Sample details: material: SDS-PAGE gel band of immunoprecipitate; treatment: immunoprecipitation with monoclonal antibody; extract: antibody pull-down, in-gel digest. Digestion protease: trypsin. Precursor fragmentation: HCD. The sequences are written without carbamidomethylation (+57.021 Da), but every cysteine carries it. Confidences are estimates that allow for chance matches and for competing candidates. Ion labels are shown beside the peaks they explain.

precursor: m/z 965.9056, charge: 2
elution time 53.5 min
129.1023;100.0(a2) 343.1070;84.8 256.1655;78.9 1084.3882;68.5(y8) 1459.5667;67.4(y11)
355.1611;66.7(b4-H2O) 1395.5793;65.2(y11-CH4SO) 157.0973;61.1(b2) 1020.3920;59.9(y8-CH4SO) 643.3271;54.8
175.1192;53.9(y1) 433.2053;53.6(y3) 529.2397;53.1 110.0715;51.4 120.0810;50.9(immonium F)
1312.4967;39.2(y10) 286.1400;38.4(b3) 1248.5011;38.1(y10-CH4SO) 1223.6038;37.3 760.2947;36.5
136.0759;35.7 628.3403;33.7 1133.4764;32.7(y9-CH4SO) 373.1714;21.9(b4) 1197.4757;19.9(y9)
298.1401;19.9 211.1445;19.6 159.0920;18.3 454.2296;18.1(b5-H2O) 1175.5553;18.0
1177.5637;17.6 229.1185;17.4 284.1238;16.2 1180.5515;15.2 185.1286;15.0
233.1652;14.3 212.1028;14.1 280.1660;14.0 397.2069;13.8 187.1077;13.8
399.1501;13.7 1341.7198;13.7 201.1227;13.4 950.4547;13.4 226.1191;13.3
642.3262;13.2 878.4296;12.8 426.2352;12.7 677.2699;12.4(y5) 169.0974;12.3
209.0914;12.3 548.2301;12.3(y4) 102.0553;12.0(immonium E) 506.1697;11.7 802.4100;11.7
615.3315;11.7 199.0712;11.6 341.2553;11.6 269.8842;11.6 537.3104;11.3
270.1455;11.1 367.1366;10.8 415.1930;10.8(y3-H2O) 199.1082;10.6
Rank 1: GVESVFDIM(ox)EMEDEER (0.55) / GVESVFDIMEM(ox)EDEER (0.45)
These differ only in where the modification sits.